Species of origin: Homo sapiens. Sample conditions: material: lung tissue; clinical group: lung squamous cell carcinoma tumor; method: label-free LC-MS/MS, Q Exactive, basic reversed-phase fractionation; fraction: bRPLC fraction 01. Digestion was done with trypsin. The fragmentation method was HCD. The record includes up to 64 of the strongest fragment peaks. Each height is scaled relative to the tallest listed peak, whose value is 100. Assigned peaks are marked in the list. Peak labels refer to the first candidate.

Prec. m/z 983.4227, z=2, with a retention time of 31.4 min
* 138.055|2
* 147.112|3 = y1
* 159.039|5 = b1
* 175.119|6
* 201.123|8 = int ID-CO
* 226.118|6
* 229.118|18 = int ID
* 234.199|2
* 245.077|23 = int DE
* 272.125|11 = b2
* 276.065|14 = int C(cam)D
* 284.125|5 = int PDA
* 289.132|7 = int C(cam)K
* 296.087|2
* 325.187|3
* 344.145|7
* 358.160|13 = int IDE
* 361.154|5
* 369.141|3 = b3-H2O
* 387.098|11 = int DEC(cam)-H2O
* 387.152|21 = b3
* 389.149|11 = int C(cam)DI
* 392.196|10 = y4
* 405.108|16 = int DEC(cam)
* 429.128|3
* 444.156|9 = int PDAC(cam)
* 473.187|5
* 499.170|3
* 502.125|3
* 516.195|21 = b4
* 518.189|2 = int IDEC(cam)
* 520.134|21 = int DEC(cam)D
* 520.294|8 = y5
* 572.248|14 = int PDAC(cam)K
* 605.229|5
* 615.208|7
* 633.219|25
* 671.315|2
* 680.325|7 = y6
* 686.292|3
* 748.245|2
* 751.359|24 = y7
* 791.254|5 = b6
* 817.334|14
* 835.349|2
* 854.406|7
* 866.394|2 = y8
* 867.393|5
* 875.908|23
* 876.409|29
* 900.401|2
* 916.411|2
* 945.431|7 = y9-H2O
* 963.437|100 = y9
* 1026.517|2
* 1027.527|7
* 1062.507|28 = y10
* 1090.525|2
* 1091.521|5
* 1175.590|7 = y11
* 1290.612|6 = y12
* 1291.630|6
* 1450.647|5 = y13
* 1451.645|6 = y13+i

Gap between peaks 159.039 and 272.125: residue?
Subtraction gives 113.086, which matches the residue mass of leucine or isoleucine (L/I) (113.084).

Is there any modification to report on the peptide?
Yes. Present: carbamylation on the N-terminus, carbamidomethylation on C5 and carbamidomethylation on C12.

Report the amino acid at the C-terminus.
Lysine, i.e. K.

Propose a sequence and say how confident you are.
(carb)-DIDEC(cam)DIVPDAC(cam)KGGMK
Posterior probability: 99%
Alternatives: none

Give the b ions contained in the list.
b1, b2, b3, b4 and b6.